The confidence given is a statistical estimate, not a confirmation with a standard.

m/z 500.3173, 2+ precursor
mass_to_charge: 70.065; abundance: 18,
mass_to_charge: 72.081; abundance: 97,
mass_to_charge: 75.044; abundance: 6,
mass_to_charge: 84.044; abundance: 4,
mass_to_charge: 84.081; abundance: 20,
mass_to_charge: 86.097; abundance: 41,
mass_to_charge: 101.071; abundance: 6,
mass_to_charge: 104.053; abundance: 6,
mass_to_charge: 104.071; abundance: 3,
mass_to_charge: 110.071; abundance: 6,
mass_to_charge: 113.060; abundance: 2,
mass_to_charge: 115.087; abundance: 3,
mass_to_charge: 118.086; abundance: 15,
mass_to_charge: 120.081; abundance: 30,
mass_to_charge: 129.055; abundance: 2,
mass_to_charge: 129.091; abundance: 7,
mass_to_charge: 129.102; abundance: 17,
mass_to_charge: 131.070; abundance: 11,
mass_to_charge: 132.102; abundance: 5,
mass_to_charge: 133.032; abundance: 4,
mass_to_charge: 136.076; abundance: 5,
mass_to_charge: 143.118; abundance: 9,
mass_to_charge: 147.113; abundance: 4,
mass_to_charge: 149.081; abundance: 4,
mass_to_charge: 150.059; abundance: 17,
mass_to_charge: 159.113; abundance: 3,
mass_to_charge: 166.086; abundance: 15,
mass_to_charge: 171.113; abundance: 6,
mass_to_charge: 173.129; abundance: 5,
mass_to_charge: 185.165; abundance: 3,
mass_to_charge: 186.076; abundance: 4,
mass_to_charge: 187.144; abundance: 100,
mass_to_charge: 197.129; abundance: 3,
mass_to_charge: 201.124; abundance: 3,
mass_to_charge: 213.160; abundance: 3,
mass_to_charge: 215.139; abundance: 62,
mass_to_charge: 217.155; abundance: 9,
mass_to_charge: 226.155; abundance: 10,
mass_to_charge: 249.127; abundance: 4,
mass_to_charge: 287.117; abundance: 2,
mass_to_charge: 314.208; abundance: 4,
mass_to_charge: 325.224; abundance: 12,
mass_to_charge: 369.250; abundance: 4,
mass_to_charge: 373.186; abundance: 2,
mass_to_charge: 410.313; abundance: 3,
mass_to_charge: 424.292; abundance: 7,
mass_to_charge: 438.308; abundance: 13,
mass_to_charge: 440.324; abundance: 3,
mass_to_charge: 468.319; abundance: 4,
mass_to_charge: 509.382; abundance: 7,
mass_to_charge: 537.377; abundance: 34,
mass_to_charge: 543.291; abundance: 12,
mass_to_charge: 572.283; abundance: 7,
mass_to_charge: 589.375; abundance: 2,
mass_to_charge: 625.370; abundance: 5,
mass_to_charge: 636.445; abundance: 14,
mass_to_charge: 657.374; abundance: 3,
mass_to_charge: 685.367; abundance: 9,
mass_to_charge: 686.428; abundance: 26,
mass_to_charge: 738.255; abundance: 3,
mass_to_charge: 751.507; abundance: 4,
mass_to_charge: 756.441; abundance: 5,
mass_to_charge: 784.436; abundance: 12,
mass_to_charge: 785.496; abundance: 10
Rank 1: TIVPKVLVM
Assignment confidence: 0.99
Not ruled out: none found
Chemical formula: C47H86N10O11S
Intensity explained: 64%
Neutral mass: 998.620 Da
Matched peaks: 70.065 [imm P], 72.081 [imm V], 84.081 [imm K-NH3], 86.097 [imm L/I], 104.053 [imm M], 150.059 [y1], 185.165 [internal IV-CO], 187.144 [a2], 197.129 [b2-H2O], 213.160 [internal IV], 215.139 [b2], 226.155 [internal PK], 249.127 [y2], 314.208 [b3], 325.224 [internal VPK], 424.292 [internal VPKV], 438.308 [internal IVPK], 440.324 [internal KVLV], 537.377 [internal PKVLV], 589.375 [y5], 686.428 [y6], 751.507 [b7], 785.496 [y7]

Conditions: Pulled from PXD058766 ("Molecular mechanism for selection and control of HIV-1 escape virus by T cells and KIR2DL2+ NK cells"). The study's record names Homo sapiens and Human immunodeficiency virus 1. The study examines how HLA-C*12:02-restricted CD8+ T cells select an HIV-1 Pol escape mutant (PolV472A) and how KIR2DL2+ NK cells recognise cells infected with it. HLA class I immunopeptidomes were profiled from CD4.221-C*12:02 cells infected with wild-type NL4-3 or the PolV472A mutant virus, each sample split into odd and even HPLC fraction pools. Experimental condition: strain: CD4.221-C*12:02; material: B lymphoblastoid cells; treatment: HIV-1 NL4-3 PolV472A infection; genotype: virus Pol V472A mutant; time: 3 days post infection; extract: HLA class I peptides (W6/32 immunoprecipitation); fraction: even fraction pool. The workflow contained no protease digestion step. Measured on Q Exactive HF.